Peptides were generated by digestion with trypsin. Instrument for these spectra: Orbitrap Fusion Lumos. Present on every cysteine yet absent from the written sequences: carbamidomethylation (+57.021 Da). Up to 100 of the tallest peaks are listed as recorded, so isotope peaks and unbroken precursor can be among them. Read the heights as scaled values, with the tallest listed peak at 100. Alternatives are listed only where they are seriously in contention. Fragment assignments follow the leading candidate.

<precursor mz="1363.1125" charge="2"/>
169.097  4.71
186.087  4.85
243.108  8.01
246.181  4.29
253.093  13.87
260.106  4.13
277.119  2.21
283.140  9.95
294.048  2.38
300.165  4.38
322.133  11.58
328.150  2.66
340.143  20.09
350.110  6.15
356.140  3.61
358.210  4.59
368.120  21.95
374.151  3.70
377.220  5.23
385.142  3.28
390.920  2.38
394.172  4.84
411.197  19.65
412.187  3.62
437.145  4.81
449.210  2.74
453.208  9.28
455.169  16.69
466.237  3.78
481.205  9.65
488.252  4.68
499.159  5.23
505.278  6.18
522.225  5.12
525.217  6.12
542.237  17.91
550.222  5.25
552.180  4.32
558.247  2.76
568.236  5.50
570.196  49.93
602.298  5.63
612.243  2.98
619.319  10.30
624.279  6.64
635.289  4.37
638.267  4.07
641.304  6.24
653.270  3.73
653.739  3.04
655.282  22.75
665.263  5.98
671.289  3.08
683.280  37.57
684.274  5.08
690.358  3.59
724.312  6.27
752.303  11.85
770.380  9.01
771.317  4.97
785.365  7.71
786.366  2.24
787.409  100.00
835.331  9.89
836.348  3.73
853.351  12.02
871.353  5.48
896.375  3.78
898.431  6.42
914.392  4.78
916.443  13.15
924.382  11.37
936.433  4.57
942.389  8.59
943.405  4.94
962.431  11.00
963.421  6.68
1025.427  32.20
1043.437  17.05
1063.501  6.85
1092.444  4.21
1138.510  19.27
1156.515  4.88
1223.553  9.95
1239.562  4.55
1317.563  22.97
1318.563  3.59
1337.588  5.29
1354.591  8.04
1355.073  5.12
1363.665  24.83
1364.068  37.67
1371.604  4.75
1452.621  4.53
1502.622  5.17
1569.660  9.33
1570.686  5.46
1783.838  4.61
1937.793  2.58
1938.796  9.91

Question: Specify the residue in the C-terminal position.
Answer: The residue is lysine (K).

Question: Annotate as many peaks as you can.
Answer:
246.181 → y2
377.220 → y3
505.278 → y4
619.319 → y5
690.358 → y6
787.409 → y7
916.443 → y8
1223.553 → y10
1354.591 → y11
1569.660 → y13
340.143 → b3
455.169 → b4
570.196 → b5
683.280 → b6
871.353 → b8
942.389 → b9
1043.437 → b10
1156.515 → b11
1371.604 → b13
1938.796 → b17
488.252 → y4-NH3
602.298 → y5-NH3
770.380 → y7-NH3
898.431 → y8-H2O
322.133 → b3-H2O
552.180 → b5-H2O
665.263 → b6-H2O
752.303 → b7-H2O
853.351 → b8-H2O
924.382 → b9-H2O
1025.427 → b10-H2O
1138.510 → b11-H2O
1239.562 → b12-H2O
896.375 → b16-H2O++
655.282 → a6
169.097 → PA internal
186.087 → AN internal
243.108 → NQ internal
253.093 → HD internal
260.106 → QM internal
277.119 → FE internal
283.140 → PAN internal
368.120 → HDD internal
411.197 → PANQ internal
437.145 → CFE internal
481.205 → HDDL internal
499.159 → MHDD internal
542.237 → PANQM internal
641.304 → PANQMV internal

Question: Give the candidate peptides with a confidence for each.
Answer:
  AMHDDLSTATITNMCFEPANQMVK | 0.99

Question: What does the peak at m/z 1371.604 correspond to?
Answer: m/z 1371.604 is b13: the first 13 residues (AMHDDLSTATITN), charge 1+.

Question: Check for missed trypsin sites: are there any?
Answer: None present.

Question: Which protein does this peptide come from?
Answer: Tubulin/FtsZ 2-layer sandwich domain-containing protein (g.28700, A0A1B6FP45, Cuerna arida), residues 132 to 155 (not unique: other genes encoding it, 1).